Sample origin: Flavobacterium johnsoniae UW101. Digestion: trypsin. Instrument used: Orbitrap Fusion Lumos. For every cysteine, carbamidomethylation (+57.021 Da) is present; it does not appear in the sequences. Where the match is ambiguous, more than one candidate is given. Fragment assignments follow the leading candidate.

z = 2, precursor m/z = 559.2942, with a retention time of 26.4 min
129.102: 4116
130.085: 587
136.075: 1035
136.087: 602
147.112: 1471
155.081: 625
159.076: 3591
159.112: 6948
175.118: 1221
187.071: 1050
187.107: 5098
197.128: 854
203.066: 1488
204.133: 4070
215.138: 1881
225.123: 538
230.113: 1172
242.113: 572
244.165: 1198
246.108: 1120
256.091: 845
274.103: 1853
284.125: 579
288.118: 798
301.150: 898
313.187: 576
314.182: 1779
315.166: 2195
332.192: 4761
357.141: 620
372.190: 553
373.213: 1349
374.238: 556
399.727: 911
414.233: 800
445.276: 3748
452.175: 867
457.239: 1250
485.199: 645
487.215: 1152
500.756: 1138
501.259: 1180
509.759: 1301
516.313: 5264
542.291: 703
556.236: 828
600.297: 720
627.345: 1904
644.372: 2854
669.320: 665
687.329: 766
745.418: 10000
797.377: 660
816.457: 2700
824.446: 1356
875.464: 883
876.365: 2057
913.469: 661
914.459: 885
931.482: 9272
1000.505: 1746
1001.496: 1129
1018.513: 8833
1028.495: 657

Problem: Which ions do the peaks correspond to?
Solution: {"y1 +K": 147.11, "y2 +G": 204.13, "y3 +Q": 332.19, "y4 +I": 445.28, "y5 +A": 516.31, "y6 +Q": 644.37, "y7 +T": 745.42, "y7^2+": 373.21, "y8 +A": 816.46, "y9 +N[Deamidated]": 931.48, "y10 +S": 1018.51, "y10^2+": 509.76, "b2 +VS": 187.11, "b9": 914.46, "y1-H2O": 129.10, "y1-NH3": 130.09, "y3-H2O": 314.18, "y3-NH3": 315.17, "y6-NH3": 627.35, "y8-H2O^2+": 399.73, "y9-H2O": 913.47, "y9-H2O^2+": 457.24, "y10-H2O": 1000.51, "y10-NH3": 1001.50, "y10-H2O^2+": 500.76, "b3-H2O": 284.13, "a2": 159.11, "internal N[Deamidated]A-CO": 159.08, "internal N[Deamidated]A": 187.07, "internal SN[Deamidated]": 203.07, "internal TQ": 230.11, "internal SN[Deamidated]A-H2O": 256.09, "internal SN[Deamidated]A": 274.10, "internal N[Deamidated]AT": 288.12, "internal ATQ": 301.15, "internal QAI": 313.19, "internal ATQA": 372.19, "internal TQAI": 414.23, "y10-H2O^2+ iso1": 501.26}

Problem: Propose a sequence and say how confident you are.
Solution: VSN[Deamidated]ATQAIQGK
Estimated confidence: confident